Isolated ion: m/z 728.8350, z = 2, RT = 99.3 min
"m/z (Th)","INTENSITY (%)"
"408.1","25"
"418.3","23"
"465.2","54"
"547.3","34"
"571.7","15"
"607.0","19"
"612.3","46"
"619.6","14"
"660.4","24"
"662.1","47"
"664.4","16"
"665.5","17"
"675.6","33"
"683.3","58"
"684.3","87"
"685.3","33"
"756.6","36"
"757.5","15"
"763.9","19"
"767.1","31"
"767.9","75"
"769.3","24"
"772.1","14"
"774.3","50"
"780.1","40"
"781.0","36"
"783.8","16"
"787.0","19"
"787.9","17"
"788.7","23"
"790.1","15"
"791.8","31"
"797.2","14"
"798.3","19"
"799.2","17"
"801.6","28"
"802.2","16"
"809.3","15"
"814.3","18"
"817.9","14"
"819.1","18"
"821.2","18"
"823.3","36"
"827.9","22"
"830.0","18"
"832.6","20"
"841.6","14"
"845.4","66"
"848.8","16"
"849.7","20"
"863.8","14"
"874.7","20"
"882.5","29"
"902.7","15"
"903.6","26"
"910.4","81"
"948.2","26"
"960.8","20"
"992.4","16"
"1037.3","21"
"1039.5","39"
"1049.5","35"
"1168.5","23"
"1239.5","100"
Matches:
  (ac)-SDYGFANIEEAKA	0.99
Mods: acetylation on the N-terminus | Chemical formula: C64H93N15O24 | Calculated mass: 1455.6518 Da | Mass error: +2.5 ppm | Bonds covered: 12 of 12 | Organism: Schizosaccharomyces pombe
Fragment ions: 408.1 -> b3 | 418.3 -> y4 | 465.2 -> b4 | 547.3 -> y5 | 607.0 -> y11(2+) | 612.3 -> b5 | 660.4 -> y6 | 664.4 -> y12(2+) | 683.3 -> b6 | 684.3 -> b12(2+) | 769.3 -> a7 | 774.3 -> y7 | 797.2 -> b7 | 845.4 -> y8 | 910.4 -> b8 | 992.4 -> y9 | 1039.5 -> b9 | 1049.5 -> y10 | 1168.5 -> b10 | 1239.5 -> b11

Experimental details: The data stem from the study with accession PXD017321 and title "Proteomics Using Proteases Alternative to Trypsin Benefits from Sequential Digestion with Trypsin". Source species: Schizosaccharomyces pombe OY26. Recorded for this sample: strain: oy26; material: whole cell lysate; extract: in-gel digest with AspN. Enzymatic digestion was performed using Asp-N. Measured on LTQ Orbitrap Elite (CID). Fragment m/z values are accurate only to about 0.5.